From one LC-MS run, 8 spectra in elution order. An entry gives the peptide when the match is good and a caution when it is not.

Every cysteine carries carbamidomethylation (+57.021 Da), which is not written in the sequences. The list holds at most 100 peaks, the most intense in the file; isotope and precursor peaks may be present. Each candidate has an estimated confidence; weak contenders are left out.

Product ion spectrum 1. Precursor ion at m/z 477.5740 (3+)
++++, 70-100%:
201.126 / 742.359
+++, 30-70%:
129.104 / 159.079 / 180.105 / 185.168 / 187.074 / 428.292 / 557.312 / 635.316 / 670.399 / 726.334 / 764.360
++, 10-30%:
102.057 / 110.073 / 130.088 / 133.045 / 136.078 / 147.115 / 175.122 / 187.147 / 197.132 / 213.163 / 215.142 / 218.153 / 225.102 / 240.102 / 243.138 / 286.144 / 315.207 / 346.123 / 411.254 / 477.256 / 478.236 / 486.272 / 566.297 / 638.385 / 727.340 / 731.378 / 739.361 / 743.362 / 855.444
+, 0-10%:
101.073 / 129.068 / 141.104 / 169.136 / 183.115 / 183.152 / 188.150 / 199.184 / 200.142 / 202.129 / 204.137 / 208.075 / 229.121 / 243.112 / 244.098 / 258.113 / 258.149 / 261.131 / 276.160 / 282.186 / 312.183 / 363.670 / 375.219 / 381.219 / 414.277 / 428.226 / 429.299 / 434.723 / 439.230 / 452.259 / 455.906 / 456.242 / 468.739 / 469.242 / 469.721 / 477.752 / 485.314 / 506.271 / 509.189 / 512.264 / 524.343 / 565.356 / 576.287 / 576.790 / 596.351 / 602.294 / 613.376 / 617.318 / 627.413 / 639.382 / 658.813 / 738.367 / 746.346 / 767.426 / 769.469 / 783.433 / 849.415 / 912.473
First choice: LM[Oxidation]EQESMHPIAK via the M+1 peak (near certain)
Calculated mass: 1428.6741 Da
Order taken from the database: E3-Q4, S6-M7, P9-I10
Fragment annotation: 101.073 is imm Q; 102.057 is imm E; 110.073 is imm H; 129.104 is y1-H2O; 130.088 is y1-NH3; 147.115 is y1; 197.132 is b2-CH4SO; 200.142 is y2-H2O; 201.126 is y2-NH3; 202.129 is y2-NH3+i; 218.153 is y2; 261.131 is b2; 282.186 is internal PIA; 428.292 is y4; 429.299 is y4+i; 455.906 is parent-CH4SO(3+); 456.242 is parent-CH4SO(3+)+i; 512.264 is y9-NH3(2+); 565.356 is y5; 576.287 is y10-H2O(2+); 576.790 is y10-H2O(2+)+i; 658.813 is y11(2+); 783.433 is y7; 912.473 is y8

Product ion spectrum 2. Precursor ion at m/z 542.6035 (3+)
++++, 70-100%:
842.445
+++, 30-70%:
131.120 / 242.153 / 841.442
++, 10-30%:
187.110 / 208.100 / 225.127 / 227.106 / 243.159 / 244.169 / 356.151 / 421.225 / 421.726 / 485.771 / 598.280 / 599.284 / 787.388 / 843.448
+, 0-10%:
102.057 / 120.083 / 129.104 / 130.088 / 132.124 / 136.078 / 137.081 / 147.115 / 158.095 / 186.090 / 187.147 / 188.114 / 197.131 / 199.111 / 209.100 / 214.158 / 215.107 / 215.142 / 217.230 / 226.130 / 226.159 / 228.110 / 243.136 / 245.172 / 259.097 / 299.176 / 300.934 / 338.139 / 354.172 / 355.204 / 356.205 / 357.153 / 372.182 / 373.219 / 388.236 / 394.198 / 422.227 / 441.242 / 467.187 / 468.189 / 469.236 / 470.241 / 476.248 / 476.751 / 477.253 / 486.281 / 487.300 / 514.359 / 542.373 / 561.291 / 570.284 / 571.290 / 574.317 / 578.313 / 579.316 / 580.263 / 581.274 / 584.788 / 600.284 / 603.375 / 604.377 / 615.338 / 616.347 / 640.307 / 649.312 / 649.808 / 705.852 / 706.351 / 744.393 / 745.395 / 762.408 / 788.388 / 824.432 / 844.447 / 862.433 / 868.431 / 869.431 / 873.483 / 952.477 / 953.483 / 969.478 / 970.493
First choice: DVLEENYGKDVTDK via the M+1 peak (very likely)
Calculated mass: 1623.7628 Da
Protein match: Foldase protein PrsA (prsA, A0AAW8RA13)
Residues: 58-71
Order taken from the database: D1-V2, E5-Y7, G8-D13
Fragment annotation: 102.057 is imm E; 129.104 is y1-H2O; 130.088 is y1-NH3; 136.078 is imm Y; 147.115 is y1; 187.110 is a2; 188.114 is a2+i; 215.107 is b2; 584.788 is y10(2+); 640.307 is y11-H2O(2+); 649.312 is y11(2+); 649.808 is y11(2+)+i; 705.852 is y12(2+); 706.351 is y12(2+)+i; 744.393 is y7-H2O; 745.395 is y7-H2O+i; 762.408 is y7

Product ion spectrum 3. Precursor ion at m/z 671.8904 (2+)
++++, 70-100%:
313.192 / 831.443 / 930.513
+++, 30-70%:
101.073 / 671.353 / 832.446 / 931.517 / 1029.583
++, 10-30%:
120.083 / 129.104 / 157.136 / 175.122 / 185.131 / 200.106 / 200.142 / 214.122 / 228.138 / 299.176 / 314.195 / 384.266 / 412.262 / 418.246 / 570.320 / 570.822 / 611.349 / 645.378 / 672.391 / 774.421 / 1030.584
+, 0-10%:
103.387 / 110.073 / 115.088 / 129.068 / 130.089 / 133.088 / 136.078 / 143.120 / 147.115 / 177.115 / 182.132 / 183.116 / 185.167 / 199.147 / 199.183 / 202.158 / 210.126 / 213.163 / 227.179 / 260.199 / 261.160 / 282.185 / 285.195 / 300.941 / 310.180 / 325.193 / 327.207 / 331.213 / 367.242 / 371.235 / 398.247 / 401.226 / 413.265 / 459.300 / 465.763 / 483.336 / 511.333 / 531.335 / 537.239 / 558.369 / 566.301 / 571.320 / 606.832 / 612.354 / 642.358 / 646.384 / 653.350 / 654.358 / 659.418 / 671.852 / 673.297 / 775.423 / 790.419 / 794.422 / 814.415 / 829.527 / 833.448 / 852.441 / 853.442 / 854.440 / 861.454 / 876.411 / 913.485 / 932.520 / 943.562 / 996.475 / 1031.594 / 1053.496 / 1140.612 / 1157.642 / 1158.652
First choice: LAQVVGENLSGVR via the M+1 peak (near certain)
Calculated mass: 1340.7412 Da
Order taken from the database: L1-A2, G11-V12
Fragment annotation: 101.073 is imm Q; 157.136 is a2; 175.122 is y1; 185.131 is b2; 199.147 is internal VV; 200.106 is internal AQ; 200.142 is internal QV-CO; 228.138 is internal QV; 285.195 is a3; 299.176 is internal AQV; 313.192 is b3; 314.195 is b3+i; 327.207 is internal QVV; 331.213 is y3; 384.266 is a4; 398.247 is internal AQVV; 412.262 is b4; 413.265 is b4+i; 418.246 is y4; 465.763 is y9(2+); 483.336 is a5; 511.333 is b5; 531.335 is y5; 570.320 is y11-H2O(2+); 570.822 is y11-H2O(2+)+i; 571.320 is y11-H2O(2+)+2i; 645.378 is y6; 646.384 is y6+i; 774.421 is y7; 775.423 is y7+i; 794.422 is b8-NH3; 814.415 is y8-NH3; 831.443 is y8; 832.446 is y8+i; 833.448 is y8+2i; 913.485 is y9-NH3; 930.513 is y9; 931.517 is y9+i; 932.520 is y9+2i; 1029.583 is y10; 1030.584 is y10+i; 1031.594 is y10+2i; 1140.612 is y11-NH3; 1157.642 is y11; 1158.652 is y11+i

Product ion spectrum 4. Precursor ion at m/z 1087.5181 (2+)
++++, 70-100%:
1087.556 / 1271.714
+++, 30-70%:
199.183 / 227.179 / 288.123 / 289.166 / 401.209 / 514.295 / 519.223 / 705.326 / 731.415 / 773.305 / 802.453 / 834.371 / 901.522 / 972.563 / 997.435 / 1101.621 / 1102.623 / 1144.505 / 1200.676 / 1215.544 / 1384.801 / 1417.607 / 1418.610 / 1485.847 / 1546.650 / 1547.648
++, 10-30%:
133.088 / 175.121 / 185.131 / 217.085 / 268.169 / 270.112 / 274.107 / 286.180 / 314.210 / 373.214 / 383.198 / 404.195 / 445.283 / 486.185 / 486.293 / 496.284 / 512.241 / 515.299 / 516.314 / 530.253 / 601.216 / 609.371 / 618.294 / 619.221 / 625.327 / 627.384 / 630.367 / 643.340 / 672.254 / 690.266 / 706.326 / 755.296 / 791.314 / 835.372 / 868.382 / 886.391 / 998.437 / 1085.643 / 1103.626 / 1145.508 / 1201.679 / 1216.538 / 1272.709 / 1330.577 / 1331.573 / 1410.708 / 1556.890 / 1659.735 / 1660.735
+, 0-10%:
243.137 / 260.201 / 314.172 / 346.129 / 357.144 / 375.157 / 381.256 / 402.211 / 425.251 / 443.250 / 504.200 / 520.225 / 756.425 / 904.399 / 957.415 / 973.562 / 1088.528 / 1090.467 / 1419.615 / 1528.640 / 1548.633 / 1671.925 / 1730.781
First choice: LISEALESDAFYESVDDNR via the M+1 peak (near certain)
Calculated mass: 2171.9859 Da
Order taken from the database: none
Fragment annotation: 175.121 is y1; 199.183 is a2; 227.179 is b2; 270.112 is internal SEA-H2O; 274.107 is internal SDA; 288.123 is internal SEA; 289.166 is y2; 314.210 is b3; 401.209 is internal ISEA; 402.211 is internal ISEA+i; 404.195 is y3; 496.284 is b5-H2O; 514.295 is b5; 515.299 is b5+i; 519.223 is y4; 520.225 is y4+i; 609.371 is b6-H2O; 618.294 is y5; 627.384 is b6; 705.326 is y6; 706.326 is y6+i; 756.425 is b7; 834.371 is y7; 835.372 is y7+i; 997.435 is y8; 998.437 is y8+i; 1144.505 is y9; 1145.508 is y9+i; 1215.544 is y10; 1216.538 is y10+i; 1330.577 is y11; 1331.573 is y11+i; 1417.607 is y12; 1418.610 is y12+i; 1419.615 is y12+2i; 1528.640 is y13-H2O; 1546.650 is y13; 1547.648 is y13+i; 1659.735 is y14; 1660.735 is y14+i; 1730.781 is y15

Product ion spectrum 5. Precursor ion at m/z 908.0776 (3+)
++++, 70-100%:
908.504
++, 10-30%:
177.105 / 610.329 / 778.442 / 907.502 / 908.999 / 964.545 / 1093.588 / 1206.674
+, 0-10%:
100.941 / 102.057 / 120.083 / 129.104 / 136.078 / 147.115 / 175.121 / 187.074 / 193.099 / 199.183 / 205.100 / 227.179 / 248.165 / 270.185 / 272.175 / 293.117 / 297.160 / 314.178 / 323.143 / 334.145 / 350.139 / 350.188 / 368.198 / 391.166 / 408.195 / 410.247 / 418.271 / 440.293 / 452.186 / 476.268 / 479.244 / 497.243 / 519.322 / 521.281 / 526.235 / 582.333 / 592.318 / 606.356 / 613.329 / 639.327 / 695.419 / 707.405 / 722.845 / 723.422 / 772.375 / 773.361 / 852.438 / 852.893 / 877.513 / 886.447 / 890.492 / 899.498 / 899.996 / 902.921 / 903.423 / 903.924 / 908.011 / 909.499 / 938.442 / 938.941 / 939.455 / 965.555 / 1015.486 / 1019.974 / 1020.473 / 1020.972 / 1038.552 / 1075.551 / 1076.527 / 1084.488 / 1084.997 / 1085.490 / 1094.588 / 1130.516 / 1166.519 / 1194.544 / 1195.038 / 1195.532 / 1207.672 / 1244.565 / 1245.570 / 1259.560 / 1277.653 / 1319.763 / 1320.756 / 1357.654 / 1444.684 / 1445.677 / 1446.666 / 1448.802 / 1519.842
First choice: GFEGYEYATCVSINDEICHGFPR via the M+1 peak (near certain)
Calculated mass: 2720.1635 Da
Protein match: Methionine aminopeptidase (map, A0AAW8R774)
Residues: 59-81
Order taken from the database: G1-F2, T9-C10, G20-F21
Fragment annotation: 102.057 is imm E; 120.083 is imm F; 136.078 is imm Y; 175.121 is y1; 177.105 is a2; 205.100 is b2; 272.175 is y2; 334.145 is b3; 350.139 is internal EGY; 391.166 is b4; 476.268 is y4; 613.329 is y5; 722.845 is y12(2+); 772.375 is y13(2+); 773.361 is y6; 886.447 is y7; 902.921 is y15(2+); 903.423 is y15(2+)+i; 903.924 is y15(2+)+2i; 938.442 is y16(2+); 938.941 is y16(2+)+i; 1015.486 is y8; 1019.974 is y17(2+); 1020.473 is y17(2+)+i; 1020.972 is y17(2+)+2i; 1084.488 is y18(2+); 1084.997 is y18(2+)+i; 1085.490 is y18(2+)+2i; 1130.516 is y9; 1194.544 is y20(2+); 1195.038 is y20(2+)+i; 1195.532 is y20(2+)+2i; 1244.565 is y10; 1245.570 is y10+i; 1357.654 is y11; 1444.684 is y12; 1445.677 is y12+i

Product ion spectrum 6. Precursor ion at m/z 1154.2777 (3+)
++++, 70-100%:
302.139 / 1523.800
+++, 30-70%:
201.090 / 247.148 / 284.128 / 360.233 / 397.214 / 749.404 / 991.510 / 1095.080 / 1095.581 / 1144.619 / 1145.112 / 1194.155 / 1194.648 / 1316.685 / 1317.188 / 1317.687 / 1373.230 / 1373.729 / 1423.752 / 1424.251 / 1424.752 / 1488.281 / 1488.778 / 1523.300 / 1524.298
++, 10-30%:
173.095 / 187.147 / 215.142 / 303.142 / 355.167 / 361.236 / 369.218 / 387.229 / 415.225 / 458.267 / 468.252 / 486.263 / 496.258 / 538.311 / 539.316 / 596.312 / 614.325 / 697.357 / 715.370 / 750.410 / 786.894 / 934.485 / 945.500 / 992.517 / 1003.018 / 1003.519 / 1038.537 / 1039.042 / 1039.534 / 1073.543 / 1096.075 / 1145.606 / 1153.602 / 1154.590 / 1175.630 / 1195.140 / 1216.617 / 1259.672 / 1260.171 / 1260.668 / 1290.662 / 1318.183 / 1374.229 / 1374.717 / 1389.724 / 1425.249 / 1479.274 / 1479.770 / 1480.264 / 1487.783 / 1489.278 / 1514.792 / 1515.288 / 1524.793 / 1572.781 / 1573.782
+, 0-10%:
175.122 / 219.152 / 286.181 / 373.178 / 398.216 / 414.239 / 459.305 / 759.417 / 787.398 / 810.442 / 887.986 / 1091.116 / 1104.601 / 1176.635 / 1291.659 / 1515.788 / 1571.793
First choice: AETIAQTLNMVVLADDSGLKVDALGGQPGVYSAR via the M+1 peak (near certain)
Calculated mass: 3458.7715 Da
Protein match: Multifunctional fusion protein (rph, A0AAW8RBB3)
Residues: 306-339
Order taken from the database: A1-E2, S17-L19, G26-Q27, P28-V30, Y31-A33
Fragment annotation: 173.095 is a2; 175.122 is y1; 187.147 is internal TI-CO; 201.090 is b2; 215.142 is internal TI; 284.128 is b3-H2O; 286.181 is internal TIA; 302.139 is b3; 303.142 is b3+i; 373.178 is internal DSGL; 387.229 is a4; 397.214 is b4-H2O; 398.216 is b4-H2O+i; 414.239 is internal TIAQ; 415.225 is b4; 458.267 is a5; 468.252 is b5-H2O; 486.263 is b5; 496.258 is y4; 596.312 is b6-H2O; 614.325 is b6; 697.357 is b7-H2O; 715.370 is b7; 749.404 is y7; 750.410 is y7+i; 759.417 is y15(2+); 810.442 is b8-H2O; 887.986 is y18(2+); 934.485 is y9; 945.500 is y19(2+); 991.510 is y10; 992.517 is y10+i; 1003.018 is y20(2+); 1003.519 is y20(2+)+i; 1038.537 is y21(2+); 1039.042 is y21(2+)+i; 1039.534 is y21(2+)+2i; 1073.543 is b10; 1095.080 is y22(2+); 1095.581 is y22(2+)+i; 1096.075 is y22(2+)+2i; 1104.601 is y11; 1144.619 is y23(2+); 1145.112 is y23(2+)+i; 1145.606 is y23(2+)+2i; 1175.630 is y12; 1176.635 is y12+i; 1194.155 is y24(2+); 1194.648 is y24(2+)+i; 1195.140 is y24(2+)+2i; 1259.672 is y25(2+); 1260.171 is y25(2+)+i; 1260.668 is y25(2+)+2i; 1290.662 is y13; 1291.659 is y13+i; 1316.685 is y26(2+); 1317.188 is y26(2+)+i; 1317.687 is y26(2+)+2i; 1318.183 is y26(2+)+3i; 1373.230 is y27(2+); 1373.729 is y27(2+)+i; 1374.229 is y27(2+)+2i; 1389.724 is y14; 1423.752 is y28(2+); 1424.251 is y28(2+)+i; 1424.752 is y28(2+)+2i; 1425.249 is y28(2+)+3i; 1479.274 is y29-NH3(2+); 1479.770 is y29-NH3(2+)+i; 1480.264 is y29-NH3(2+)+2i; 1487.783 is y29(2+); 1488.281 is y29(2+)+i; 1488.778 is y29(2+)+2i; 1489.278 is y29(2+)+3i; 1514.792 is y30-NH3(2+); 1515.288 is y30-NH3(2+)+i; 1515.788 is y30-NH3(2+)+2i; 1523.300 is y30(2+); 1523.800 is y30(2+)+i; 1524.298 is y30(2+)+2i; 1524.793 is y30(2+)+3i

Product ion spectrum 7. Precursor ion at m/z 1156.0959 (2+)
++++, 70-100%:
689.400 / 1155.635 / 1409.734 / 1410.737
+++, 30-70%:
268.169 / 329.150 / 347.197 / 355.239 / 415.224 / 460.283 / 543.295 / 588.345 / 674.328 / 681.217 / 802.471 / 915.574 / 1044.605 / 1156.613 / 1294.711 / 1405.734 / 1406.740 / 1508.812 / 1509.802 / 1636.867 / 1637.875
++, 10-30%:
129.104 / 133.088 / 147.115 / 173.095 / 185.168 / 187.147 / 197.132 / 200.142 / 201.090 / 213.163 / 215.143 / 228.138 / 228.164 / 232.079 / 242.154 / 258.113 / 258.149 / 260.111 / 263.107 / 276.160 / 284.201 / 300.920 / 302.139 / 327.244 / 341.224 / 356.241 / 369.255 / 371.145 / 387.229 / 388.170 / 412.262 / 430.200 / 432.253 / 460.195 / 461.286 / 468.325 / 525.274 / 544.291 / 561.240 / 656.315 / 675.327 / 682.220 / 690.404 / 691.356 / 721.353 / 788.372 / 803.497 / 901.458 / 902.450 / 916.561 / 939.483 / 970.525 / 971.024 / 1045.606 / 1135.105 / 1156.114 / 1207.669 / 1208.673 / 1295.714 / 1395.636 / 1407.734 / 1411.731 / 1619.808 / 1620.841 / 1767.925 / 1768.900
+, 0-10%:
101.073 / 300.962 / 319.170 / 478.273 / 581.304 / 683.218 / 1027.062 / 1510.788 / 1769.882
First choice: ITAEQMQVDSYEILTQIAEK via the M+1 peak (near certain)
Calculated mass: 2309.1461 Da
Order taken from the database: I1-T2, A3-E4
Fragment annotation: 101.073 is imm Q; 129.104 is y1-H2O; 147.115 is y1; 173.095 is internal TA; 187.147 is a2; 197.132 is b2-H2O; 200.142 is internal QV-CO; 201.090 is internal AE; 215.143 is b2; 228.138 is internal QV; 242.154 is internal QI; 258.113 is internal EQ; 258.149 is y2-H2O; 260.111 is internal QM; 268.169 is b3-H2O; 276.160 is y2; 302.139 is internal TAE; 329.150 is internal AEQ; 347.197 is y3; 387.229 is a4; 388.170 is internal QMQ; 415.224 is b4; 430.200 is internal TAEQ; 460.195 is internal AEQM; 460.283 is y4; 461.286 is y4+i; 525.274 is b5-H2O; 543.295 is b5; 588.345 is y5; 656.315 is b6-H2O; 674.328 is b6; 675.327 is b6+i; 689.400 is y6; 690.404 is y6+i; 802.471 is y7; 901.458 is b8; 915.574 is y8; 939.483 is y16-H2O(2+); 1044.605 is y9; 1045.606 is y9+i; 1207.669 is y10; 1208.673 is y10+i; 1294.711 is y11; 1295.714 is y11+i; 1395.636 is b12; 1409.734 is y12; 1410.737 is y12+i; 1411.731 is y12+2i; 1508.812 is y13; 1636.867 is y14; 1637.875 is y14+i; 1767.925 is y15

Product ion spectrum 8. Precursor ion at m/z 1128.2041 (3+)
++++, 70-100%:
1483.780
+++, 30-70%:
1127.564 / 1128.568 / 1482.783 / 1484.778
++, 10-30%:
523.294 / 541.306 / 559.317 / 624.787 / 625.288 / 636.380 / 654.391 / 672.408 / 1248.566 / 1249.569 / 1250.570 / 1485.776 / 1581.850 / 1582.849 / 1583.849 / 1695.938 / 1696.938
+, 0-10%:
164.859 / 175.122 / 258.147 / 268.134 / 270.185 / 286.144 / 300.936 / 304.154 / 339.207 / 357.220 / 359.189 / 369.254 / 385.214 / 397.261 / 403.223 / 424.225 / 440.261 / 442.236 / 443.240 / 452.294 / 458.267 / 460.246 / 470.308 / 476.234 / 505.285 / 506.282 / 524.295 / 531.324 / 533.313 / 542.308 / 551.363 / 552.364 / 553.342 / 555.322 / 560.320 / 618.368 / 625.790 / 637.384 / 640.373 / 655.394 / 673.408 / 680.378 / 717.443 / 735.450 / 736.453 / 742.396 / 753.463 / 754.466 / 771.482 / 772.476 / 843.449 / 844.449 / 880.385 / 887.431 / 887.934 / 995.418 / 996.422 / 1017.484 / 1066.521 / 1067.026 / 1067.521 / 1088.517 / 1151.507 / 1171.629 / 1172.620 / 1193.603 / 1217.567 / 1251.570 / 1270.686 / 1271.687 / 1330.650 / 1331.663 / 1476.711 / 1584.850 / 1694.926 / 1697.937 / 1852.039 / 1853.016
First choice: SKDVTDEEIAEISENLMNLPGVDTSTDWDR via the M+3 peak (likely) / SKDVTDEEIAEISENLMN[Deamidated]LPGVDTSTDWDR via the M+2 peak (long shot)
Deamidation and a 13C precursor both add about 1 Da.
Protein match: Penicillin-binding protein (CKN69_12300, A0A7Z8CXM4)
Residues: 188-217
Fragment annotation under the best match: 175.122 is y1; 476.234 is y3; 624.787 is y11(2+); 625.288 is y11(2+)+i; 625.790 is y11(2+)+2i; 880.385 is y7; 887.431 is b16(2+); 887.934 is b16(2+)+i; 995.418 is y8; 996.422 is y8+i; 1017.484 is b9; 1066.521 is b19(2+); 1067.026 is b19(2+)+i; 1067.521 is b19(2+)+2i; 1088.517 is b10; 1151.507 is y10; 1217.567 is b11; 1248.566 is y11; 1249.569 is y11+i; 1250.570 is y11+2i; 1251.570 is y11+3i; 1330.650 is b12; 1331.663 is b12+i

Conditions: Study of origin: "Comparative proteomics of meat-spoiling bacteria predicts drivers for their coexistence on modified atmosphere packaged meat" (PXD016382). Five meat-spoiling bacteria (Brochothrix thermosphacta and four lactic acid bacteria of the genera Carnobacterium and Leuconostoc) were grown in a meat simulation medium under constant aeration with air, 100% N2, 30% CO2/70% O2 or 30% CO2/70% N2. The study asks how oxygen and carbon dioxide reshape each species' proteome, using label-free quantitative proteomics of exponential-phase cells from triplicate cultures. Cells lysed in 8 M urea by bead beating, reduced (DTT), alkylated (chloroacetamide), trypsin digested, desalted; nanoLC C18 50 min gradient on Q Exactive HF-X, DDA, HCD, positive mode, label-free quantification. Experimental condition: material: bacterial cells; medium: meat simulation medium; time: exponential growth phase. For digestion, trypsin was used. Precursors were fragmented using HCD; instrument: Q Exactive HF-X.